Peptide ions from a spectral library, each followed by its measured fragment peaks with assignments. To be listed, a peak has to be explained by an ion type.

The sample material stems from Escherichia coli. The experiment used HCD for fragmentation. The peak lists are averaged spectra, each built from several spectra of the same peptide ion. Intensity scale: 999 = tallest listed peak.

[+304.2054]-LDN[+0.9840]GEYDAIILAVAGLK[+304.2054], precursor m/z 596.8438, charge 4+
Mz:102.056 | relInt:218 | annotation:immonium E
Mz:136.077 | relInt:999 | annotation:immonium Y
Mz:298.214 | relInt:120 | annotation:internal AII
Mz:300.158 | relInt:106 | annotation:internal DAI
Mz:305.211 | relInt:163 | annotation:whole tag
Mz:350.138 | relInt:47 | annotation:internal GEY
Mz:418.297 | relInt:269 | annotation:b1
Mz:451.318 | relInt:921 | annotation:y1
Mz:533.322 | relInt:186 | annotation:b2
Mz:564.405 | relInt:145 | annotation:y2
Mz:621.426 | relInt:362 | annotation:y3
Mz:648.352 | relInt:165 | annotation:b3
Mz:692.464 | relInt:201 | annotation:y4
Mz:705.374 | relInt:167 | annotation:b4
Mz:791.525 | relInt:91 | annotation:y5
Mz:834.414 | relInt:319 | annotation:b5
Mz:862.563 | relInt:99 | annotation:y6
Mz:1112.501 | relInt:125 | annotation:b7
Mz:1183.546 | relInt:254 | annotation:b8
Mz:1296.618 | relInt:72 | annotation:b9
P(correct): 99%